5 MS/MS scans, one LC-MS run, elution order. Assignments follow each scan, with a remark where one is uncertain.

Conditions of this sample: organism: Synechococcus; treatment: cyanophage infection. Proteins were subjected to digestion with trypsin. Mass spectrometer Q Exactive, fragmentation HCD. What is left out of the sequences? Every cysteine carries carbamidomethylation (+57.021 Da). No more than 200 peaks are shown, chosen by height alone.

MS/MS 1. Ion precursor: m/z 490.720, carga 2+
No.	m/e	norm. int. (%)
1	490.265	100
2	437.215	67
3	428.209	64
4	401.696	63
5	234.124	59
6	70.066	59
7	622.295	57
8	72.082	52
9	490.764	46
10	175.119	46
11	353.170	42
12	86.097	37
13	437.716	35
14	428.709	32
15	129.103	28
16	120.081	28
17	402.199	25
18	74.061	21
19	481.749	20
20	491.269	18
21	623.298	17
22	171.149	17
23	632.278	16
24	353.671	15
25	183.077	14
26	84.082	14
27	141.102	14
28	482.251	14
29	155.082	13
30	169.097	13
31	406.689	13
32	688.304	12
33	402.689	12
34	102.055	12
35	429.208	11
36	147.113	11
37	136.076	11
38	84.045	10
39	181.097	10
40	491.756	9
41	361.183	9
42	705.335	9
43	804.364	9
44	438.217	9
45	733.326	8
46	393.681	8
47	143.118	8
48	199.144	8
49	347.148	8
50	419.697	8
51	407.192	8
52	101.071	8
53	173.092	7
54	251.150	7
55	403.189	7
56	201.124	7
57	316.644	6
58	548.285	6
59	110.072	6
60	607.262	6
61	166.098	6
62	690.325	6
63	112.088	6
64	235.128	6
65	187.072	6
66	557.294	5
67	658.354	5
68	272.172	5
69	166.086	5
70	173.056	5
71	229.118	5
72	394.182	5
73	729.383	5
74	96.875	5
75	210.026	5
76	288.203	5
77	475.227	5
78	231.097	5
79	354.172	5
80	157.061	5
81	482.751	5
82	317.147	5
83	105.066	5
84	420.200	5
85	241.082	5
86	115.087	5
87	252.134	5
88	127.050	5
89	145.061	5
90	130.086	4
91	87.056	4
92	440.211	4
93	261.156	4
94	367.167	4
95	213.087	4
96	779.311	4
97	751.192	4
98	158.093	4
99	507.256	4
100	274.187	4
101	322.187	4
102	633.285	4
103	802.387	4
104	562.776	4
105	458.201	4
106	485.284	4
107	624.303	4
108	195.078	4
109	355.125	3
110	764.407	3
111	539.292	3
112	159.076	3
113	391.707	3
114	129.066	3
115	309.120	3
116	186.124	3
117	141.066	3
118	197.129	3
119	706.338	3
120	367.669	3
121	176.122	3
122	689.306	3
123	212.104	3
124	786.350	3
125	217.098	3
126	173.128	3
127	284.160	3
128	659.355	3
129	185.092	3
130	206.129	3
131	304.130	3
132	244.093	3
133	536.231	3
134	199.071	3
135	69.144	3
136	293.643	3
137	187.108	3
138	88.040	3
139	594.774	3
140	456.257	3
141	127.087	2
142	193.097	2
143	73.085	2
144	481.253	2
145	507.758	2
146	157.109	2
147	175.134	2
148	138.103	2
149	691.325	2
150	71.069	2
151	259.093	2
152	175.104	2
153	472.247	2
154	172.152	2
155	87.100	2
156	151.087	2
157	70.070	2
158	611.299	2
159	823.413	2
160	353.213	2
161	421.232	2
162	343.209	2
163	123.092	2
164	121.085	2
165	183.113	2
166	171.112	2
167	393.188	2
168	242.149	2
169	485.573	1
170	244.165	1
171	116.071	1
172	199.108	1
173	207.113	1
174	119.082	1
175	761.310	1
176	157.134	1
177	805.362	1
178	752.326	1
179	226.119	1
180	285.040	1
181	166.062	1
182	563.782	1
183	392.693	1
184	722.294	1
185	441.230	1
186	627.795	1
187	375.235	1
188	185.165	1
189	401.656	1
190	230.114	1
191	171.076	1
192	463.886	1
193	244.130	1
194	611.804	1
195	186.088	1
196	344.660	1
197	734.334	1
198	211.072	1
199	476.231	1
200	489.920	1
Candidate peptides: no confident match
Measured neutral mass: 979.425 Da

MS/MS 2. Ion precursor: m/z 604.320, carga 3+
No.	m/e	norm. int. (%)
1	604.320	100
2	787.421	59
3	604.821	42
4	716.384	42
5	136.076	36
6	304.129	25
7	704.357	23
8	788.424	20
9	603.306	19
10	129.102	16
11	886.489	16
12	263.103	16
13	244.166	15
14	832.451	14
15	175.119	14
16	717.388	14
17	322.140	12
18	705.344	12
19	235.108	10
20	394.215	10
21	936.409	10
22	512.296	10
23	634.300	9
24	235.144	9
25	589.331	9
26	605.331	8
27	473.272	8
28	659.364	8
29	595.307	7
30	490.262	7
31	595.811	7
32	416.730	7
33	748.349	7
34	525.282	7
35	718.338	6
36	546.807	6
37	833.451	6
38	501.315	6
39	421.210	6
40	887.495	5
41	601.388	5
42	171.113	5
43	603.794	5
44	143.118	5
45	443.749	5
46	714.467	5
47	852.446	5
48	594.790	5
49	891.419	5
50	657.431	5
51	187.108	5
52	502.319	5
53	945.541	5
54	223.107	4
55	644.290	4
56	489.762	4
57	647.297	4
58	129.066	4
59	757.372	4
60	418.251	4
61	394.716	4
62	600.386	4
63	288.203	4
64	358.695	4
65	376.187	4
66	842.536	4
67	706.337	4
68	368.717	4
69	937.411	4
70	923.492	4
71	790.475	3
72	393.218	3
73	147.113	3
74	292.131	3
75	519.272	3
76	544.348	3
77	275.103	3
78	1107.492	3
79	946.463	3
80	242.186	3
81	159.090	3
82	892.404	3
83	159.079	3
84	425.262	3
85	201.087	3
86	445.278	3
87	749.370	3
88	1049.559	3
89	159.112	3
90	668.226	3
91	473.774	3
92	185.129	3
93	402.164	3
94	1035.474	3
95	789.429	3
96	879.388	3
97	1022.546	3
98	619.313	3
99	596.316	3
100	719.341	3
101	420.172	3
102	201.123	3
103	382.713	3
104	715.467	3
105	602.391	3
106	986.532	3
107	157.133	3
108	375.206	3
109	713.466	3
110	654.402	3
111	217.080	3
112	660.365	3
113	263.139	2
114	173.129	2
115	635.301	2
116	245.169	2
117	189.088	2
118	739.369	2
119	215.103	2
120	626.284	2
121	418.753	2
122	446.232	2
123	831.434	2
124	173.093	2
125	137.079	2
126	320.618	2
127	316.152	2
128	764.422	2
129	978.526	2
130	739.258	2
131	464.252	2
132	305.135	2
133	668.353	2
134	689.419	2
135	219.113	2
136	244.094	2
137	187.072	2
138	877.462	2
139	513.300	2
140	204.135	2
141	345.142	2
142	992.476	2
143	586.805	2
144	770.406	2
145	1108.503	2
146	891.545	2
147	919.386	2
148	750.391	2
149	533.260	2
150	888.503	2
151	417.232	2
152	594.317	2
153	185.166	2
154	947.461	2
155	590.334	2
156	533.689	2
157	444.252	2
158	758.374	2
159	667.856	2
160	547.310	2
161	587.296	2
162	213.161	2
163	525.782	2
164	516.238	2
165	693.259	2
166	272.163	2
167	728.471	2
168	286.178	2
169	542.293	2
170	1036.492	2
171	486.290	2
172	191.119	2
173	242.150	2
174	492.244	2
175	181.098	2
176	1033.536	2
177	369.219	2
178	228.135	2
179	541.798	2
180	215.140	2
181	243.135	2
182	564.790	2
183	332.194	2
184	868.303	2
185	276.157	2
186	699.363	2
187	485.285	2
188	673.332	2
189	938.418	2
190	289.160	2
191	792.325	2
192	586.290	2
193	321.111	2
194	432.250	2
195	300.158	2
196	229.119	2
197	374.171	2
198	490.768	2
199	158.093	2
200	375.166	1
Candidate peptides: not identified
Measured neutral mass: 1809.938 Da
Several fragments fit a peptide of similar m/z: CTCM(ox)VAEESAIVLQGK (3+, m/z 604.62): 147.113 y1, 204.135 y2, 332.194 y3, 445.278 y4, 544.348 y5, 657.431 y6, 728.471 y7, 739.258 b6, 868.303 b7

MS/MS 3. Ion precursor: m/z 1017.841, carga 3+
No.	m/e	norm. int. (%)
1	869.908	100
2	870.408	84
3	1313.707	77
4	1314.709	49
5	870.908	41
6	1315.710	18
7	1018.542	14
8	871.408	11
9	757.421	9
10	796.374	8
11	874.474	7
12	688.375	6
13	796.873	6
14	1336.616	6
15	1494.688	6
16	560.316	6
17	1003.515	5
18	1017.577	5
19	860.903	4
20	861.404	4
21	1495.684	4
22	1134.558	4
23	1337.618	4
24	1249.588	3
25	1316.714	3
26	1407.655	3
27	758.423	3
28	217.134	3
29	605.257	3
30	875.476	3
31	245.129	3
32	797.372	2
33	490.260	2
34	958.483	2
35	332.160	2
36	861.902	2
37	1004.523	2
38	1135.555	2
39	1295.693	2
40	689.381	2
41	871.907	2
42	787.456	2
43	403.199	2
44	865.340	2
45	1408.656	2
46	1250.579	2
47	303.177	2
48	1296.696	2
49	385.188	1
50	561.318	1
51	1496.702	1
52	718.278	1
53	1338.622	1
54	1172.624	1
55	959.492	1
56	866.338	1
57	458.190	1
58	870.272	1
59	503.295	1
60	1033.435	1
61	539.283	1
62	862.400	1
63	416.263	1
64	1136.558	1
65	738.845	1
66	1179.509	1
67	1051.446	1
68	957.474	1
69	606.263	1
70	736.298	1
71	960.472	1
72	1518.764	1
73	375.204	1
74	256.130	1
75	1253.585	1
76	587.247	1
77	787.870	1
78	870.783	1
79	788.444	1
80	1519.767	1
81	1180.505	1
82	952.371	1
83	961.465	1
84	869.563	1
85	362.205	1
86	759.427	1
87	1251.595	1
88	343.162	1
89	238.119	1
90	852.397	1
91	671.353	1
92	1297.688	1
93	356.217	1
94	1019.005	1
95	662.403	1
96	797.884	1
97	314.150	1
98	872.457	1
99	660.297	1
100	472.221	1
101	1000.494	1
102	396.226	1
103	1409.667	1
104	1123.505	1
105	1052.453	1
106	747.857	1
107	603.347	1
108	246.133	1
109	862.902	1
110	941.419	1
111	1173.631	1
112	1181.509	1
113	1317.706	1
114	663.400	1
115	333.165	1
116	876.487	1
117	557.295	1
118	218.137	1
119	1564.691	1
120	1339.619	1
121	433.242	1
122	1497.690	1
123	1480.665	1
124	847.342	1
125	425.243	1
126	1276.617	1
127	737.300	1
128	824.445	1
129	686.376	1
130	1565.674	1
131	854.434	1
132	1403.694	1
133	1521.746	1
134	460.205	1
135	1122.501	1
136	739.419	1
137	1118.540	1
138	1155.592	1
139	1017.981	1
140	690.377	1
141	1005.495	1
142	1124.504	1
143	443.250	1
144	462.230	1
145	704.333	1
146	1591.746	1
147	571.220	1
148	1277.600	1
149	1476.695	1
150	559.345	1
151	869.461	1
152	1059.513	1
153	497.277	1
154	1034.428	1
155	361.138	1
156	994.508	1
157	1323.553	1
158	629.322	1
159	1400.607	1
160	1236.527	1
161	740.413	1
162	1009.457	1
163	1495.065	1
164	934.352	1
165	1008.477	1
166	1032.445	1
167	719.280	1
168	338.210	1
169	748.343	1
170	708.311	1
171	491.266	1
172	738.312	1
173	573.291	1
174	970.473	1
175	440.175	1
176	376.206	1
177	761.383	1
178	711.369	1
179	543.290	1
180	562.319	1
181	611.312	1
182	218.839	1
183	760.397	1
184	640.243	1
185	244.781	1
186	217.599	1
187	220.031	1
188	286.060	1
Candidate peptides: unassigned
Measured neutral mass: 3050.501 Da

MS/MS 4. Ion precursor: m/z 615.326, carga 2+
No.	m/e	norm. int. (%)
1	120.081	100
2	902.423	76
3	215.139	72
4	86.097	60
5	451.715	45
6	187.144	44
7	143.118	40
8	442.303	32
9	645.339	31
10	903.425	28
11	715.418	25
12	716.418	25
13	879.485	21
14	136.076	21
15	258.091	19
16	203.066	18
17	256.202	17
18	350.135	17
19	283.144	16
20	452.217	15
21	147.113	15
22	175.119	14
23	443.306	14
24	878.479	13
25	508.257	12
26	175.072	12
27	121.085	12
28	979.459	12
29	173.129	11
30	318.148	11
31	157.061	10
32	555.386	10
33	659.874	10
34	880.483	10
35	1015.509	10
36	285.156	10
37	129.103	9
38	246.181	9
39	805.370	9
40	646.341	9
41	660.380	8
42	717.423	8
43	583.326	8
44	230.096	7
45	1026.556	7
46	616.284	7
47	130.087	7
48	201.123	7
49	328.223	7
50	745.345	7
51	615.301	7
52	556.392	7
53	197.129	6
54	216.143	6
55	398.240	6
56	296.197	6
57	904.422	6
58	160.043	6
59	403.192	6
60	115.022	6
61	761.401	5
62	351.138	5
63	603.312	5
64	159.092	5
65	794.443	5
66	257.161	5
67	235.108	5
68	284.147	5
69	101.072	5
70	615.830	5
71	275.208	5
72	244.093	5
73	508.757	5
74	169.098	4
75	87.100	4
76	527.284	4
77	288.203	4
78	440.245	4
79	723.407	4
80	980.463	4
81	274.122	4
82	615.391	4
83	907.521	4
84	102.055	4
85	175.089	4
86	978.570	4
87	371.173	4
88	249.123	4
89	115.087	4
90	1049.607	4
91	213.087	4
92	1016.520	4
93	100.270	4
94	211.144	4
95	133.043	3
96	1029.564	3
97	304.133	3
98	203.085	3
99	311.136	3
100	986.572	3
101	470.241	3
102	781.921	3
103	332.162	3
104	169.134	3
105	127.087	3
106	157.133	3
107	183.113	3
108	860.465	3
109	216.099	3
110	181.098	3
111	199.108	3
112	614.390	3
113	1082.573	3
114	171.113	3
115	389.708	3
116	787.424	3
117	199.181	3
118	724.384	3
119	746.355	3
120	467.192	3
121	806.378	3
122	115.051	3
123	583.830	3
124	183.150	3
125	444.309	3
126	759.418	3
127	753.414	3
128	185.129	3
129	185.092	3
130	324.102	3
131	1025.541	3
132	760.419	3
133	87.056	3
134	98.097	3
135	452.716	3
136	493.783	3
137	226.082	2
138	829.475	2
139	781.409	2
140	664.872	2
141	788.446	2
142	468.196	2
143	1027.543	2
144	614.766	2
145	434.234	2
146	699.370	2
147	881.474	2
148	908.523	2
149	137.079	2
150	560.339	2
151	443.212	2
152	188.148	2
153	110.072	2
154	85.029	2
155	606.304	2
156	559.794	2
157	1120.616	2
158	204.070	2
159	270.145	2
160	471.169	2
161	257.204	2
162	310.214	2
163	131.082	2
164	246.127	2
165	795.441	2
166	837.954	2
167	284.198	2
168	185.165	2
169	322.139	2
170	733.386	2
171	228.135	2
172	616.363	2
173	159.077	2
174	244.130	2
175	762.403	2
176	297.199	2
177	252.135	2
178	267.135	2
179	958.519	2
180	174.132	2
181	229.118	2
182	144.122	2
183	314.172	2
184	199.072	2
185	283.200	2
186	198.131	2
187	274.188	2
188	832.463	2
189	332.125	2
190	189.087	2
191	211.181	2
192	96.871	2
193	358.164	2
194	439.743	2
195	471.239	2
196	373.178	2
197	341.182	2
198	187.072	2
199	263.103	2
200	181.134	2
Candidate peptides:
1. TLLPCPMLER, probability 0.55
Measured neutral mass: 1228.637 Da
Matched peaks: 175.119 y1, 645.339 y5, 805.370 y6, 403.192 y6^2, 902.423 y7, 451.715 y7^2, 1015.509 y8, 508.257 y8^2, 215.139 b2, 328.223 b3, 314.172 y5-18^2, 197.129 b2-18, 310.214 b3-18, 187.144 a2, 371.173 internal-LPC, 86.097 immonium L/I, 102.055 immonium E, 133.043 immonium C(cam), 87.100 immonium L/I+i, 188.148 a2+i, 198.131 b2-18+i, 216.143 b2+i, 452.217 y7^2+i, 452.716 y7^2+2i, 508.757 y8^2+i, 646.341 y5+i, 806.378 y6+i, 903.425 y7+i, 904.422 y7+2i, 1016.520 y8+i

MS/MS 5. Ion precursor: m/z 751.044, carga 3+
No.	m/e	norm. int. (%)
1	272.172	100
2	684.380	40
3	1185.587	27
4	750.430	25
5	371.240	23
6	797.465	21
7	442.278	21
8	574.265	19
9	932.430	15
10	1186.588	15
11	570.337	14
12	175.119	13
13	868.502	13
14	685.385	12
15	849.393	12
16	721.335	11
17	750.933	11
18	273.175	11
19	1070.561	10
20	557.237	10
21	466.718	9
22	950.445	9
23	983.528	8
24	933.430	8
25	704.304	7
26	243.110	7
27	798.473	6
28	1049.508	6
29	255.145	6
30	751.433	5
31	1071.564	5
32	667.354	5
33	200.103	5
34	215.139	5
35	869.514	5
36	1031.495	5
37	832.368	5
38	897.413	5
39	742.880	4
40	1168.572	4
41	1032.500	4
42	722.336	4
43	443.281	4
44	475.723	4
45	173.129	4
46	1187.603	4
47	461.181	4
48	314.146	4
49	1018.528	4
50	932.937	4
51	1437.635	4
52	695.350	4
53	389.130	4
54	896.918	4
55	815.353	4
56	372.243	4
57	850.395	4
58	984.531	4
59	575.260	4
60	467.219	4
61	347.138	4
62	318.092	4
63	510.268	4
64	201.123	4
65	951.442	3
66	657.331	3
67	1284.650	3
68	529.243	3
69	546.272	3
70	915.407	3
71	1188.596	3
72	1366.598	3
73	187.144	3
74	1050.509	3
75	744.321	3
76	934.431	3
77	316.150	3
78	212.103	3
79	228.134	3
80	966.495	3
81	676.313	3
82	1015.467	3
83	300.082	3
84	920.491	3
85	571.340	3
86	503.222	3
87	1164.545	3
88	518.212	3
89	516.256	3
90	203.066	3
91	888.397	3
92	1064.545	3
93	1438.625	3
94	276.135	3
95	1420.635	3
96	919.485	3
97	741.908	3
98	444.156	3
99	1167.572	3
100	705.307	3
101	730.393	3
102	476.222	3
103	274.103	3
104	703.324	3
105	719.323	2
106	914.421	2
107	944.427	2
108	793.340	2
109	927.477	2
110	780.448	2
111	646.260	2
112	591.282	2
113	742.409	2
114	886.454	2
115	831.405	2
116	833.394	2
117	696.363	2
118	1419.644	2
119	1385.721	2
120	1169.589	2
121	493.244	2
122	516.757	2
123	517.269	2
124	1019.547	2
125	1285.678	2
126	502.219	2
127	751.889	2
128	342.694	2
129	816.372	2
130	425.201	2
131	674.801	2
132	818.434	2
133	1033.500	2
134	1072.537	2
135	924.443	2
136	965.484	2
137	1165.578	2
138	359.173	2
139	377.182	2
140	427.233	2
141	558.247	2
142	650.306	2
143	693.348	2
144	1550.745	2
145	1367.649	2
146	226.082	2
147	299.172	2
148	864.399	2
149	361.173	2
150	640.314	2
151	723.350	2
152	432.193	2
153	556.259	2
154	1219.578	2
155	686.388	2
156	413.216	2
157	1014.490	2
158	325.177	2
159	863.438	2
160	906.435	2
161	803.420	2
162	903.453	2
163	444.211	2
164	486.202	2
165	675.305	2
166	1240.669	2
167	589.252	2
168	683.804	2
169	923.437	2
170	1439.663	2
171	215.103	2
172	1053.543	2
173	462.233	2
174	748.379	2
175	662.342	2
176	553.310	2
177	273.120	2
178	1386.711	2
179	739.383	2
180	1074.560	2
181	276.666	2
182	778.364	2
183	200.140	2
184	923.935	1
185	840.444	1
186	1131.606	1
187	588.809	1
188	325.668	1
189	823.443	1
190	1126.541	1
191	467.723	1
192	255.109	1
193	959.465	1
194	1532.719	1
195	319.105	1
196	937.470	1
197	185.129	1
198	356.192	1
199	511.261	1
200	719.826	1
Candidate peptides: no confident match
Measured neutral mass: 2250.110 Da